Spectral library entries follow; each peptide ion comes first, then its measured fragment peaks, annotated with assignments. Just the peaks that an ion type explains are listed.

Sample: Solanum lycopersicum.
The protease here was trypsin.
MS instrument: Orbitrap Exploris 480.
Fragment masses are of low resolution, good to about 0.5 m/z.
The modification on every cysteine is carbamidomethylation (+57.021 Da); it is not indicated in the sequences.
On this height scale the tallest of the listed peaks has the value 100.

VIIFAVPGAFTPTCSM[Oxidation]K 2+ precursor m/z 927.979
185.15 = 11 = a2
213.15 = 33 = b2
326.25 = 17 = b3
445.31 = 22 = a4
473.26 = 24 = b4
544.29 = 33 = b5
721.30 = 11 = y6-H2O
739.30 = 50 = y6
740.25 = 12 = y6 iso1
840.28 = 12 = y7
1115.41 = 11 = y10
1212.57 = 100 = y11
1213.46 = 23 = y11 iso1
Reliability: very strong